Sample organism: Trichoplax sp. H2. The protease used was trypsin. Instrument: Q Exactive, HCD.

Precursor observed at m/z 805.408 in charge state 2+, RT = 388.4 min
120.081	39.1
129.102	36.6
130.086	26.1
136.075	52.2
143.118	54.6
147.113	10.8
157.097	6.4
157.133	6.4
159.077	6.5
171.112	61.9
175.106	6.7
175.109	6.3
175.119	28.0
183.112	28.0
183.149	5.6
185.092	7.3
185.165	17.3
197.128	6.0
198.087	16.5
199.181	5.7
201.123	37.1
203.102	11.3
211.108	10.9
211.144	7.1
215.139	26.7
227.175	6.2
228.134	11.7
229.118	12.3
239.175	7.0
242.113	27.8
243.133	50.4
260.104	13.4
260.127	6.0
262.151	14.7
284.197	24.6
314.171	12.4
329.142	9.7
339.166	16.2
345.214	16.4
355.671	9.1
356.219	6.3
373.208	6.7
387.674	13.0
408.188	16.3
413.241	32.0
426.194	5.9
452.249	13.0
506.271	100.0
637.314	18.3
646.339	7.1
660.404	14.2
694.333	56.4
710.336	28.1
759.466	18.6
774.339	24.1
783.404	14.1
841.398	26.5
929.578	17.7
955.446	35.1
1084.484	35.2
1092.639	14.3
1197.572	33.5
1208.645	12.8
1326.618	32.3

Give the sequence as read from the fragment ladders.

The 2+ precursor at m/z 805.408 corresponds to a neutral mass of 1608.801 Da.

Here is the y series, read from the C-terminus and starting from water plus a proton (19.018):
y1 175.119: +156.101 = R
y2 262.151: +87.032 = S
y4 506.271: +244.120 = a mass that would fit F + P, or L/I + M
y5 637.314: +131.043 = M
y6 694.333: +57.019 = G
y7 841.398: +147.065 = F
y8 955.446: +114.048 = N
y9 1084.484: +129.038 = E
y10 1197.572: +113.088 = L/I
y11 1326.618: +129.046 = E
Delta mass, final y ion to intact peptide (MH+): 283.19 = a stretch of undetermined residues

Series: b; read from: N-terminus; start: a proton (1.007):
b2 171.112: +170.105 = a mass that would fit A + V, or G + L/I
b3 284.197: +113.085 = L/I
b4 413.241: +129.044 = E

These singly charged ions give only part of the sequence: {170.105}LELENFGM{244.120}SR. L is written for L/I.

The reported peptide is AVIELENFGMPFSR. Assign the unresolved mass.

170.105: AV, 170.106 by calculation
244.120: PF, 244.121 by calculation
The whole peptide comes to 1608.797 Da, against 1608.801 measured.

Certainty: 99%
Annotation:
175.12,y1
262.15,y2
506.27,y4
637.31,y5
694.33,y6
841.40,y7
955.45,y8
1084.48,y9
1197.57,y10
1326.62,y11
171.11,b2
284.20,b3
413.24,b4
143.12,a2
215.14,int. IE-CO
243.13,int. IE
356.22,int. IEL
120.08,imm. F